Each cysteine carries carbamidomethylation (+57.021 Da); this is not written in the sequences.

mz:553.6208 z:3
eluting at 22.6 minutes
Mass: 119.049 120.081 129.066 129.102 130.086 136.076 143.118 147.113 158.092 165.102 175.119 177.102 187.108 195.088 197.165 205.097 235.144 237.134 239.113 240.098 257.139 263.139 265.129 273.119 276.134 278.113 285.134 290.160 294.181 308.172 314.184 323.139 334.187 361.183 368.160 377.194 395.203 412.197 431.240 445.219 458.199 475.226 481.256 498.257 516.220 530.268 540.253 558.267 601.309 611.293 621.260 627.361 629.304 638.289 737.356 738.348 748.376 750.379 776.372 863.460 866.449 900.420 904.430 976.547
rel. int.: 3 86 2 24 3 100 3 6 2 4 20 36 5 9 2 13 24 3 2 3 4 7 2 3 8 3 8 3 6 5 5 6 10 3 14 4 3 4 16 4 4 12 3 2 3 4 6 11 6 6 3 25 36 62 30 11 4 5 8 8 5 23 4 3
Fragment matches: 120.081 is imm. F, 129.102 is y(1)-H2O, 130.086 is y(1)-NH3, 136.076 is imm. Y, 147.113 is y(1), 195.088 is b(2), 237.134 is internal-VH, 257.139 is internal-HF-CO, 276.134 is internal-FQ, 285.134 is internal-HF, 290.160 is b(3)-H2O, 294.181 is y(2), 308.172 is b(3), 314.184 is y(5)++, 334.187 is internal-PVH, 377.194 is b(4)-H2O, 395.203 is b(4), 431.240 is y(3), 481.256 is internal-PVHF, 530.268 is a(5), 540.253 is b(5)-H2O, 558.267 is b(5), 601.309 is a(6), 611.293 is b(6)-H2O, 627.361 is y(5), 629.304 is b(6), 748.376 is a(7), 776.372 is b(7), 866.449 is y(7)-NH3, 904.430 is b(8)
Top hit: HGISYAFQQPVHFK
Assignment confidence: 99%
Lower-ranked matches: none
Formula: C79H111N21O19; Cleavages seen: 11 of 13; Precursor neutral mass: 1657.841 Da; Stretches of unproven order: H1-G2, P10-V11
Likely co-fragmented peptide: GFYVYNADR [z=2] - 175.119 is y(1), 205.097 is b(2), 361.183 is y(3), 368.160 is b(3), 475.226 is y(4), 638.289 is y(5), 737.356 is y(6), 900.420 is y(7)

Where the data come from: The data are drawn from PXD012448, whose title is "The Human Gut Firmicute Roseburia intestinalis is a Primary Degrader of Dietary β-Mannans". The sample comes from Roseburia intestinalis L1-82. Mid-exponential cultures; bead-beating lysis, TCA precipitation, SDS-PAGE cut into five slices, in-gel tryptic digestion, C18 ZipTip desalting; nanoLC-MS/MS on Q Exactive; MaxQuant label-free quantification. Conditions of this sample: strain: L1-82; genome: PRJNA30005; medium: YCFA with 0.5% acetylated galactoglucomannan; time: mid-exponential phase. Digest: trypsin. Run on Q Exactive, fragmented with HCD.